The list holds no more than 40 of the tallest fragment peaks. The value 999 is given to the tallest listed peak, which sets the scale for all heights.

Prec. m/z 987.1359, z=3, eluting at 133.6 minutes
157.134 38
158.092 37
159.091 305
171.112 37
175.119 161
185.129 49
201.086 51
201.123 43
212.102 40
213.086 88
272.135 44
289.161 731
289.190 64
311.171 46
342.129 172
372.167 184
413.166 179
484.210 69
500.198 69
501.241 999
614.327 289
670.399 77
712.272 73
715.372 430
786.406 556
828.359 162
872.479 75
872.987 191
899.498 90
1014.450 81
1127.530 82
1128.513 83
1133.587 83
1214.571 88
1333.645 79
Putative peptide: NAWGGGDAVWLSPDEAAEFSLATLPDNR
Confidence: fairly high, 90%
Modifications: none
Elemental formula: C131H191N35O44
Calculated mass: 2958.3784 Da
Precursor error: +2.5 ppm
Backbone bonds with an ion: 13 of 27
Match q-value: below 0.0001
Protein match: Phosphoserine phosphatase (serB-2, Q5LN59)
Organism: Ruegeria pomeroyi
Stretches of unproven order: N1-W3, G4-V9, P13-E18, F19-S20, P25-D26
Identified fragments: 157.134: internal-LA-CO | 158.092: a2 | 159.091: immonium W | 171.112: internal-AV | 175.119: y1 | 185.129: internal-LA | 201.086: internal-EA | 201.123: internal-LS | 213.086: internal-PD | 272.135: y2-NH3 | 289.161: y2 | 342.129: internal-PDE | 372.167: b3 | 413.166: internal-PDEA | 484.210: y4-NH3 | 501.241: y4 | 614.327: y5 | 712.272: b8-NH3 | 715.372: y6 | 786.406: y7 | 828.359: b9 | 899.498: y8 | 1014.450: b10 | 1127.530: b11 | 1133.587: y10 | 1214.571: b12

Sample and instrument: The study's record names Alteromonas macleodii and Ruegeria pomeroyi DSS-3. Sample conditions: strain: DSS-3; material: cells; medium: acetate. Protein digestion was performed with trypsin. Source instrument: Orbitrap Fusion.